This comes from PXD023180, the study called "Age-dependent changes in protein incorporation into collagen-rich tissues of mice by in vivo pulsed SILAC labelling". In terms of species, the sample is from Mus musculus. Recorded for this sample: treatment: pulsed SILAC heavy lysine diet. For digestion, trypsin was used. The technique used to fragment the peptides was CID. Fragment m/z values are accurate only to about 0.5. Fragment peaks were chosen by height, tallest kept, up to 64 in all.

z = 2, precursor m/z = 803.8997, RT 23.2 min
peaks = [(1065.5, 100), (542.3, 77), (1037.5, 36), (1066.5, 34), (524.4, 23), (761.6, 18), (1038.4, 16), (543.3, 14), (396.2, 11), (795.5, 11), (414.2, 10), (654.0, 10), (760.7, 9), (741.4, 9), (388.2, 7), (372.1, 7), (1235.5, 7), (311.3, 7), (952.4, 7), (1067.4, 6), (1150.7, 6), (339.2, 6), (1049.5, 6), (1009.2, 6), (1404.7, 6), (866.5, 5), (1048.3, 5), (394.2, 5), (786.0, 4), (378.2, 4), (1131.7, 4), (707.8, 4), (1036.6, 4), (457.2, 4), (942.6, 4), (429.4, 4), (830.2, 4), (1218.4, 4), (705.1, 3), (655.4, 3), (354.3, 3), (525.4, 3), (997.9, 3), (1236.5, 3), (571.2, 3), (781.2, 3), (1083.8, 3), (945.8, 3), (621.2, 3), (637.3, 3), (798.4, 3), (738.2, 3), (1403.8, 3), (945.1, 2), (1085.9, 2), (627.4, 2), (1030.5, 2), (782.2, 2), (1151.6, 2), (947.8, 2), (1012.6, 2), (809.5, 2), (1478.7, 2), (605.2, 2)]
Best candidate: NGERGGP(+15.99)GGPGLP(+15.99)GPAGK
Confidence: 75%
Not ruled out: something unlisted, probability 25%
Measured neutral mass: 1605.785 Da
Assignments: 354.3: y4-H2O+, 372.1: y4+, 457.2: b4+, 524.4: y6-H2O+ or b12-H2O++, 542.3: y6+, 543.3: y6+ isotope, 571.2: b6+, 637.3: y7-H2O+, 654.0: y15++, 655.4: y7+, 741.4: b8+, 798.4: b9+, 809.5: y9+, 866.5: y10+, 952.4: b11+, 1036.6: y12+, 1037.5: a12+, 1065.5: b12+, 1066.5: b12+ isotope, 1150.7: y14+, 1151.6: y14+ isotope, 1235.5: b14+, 1236.5: b14+ isotope, 1403.8: b16+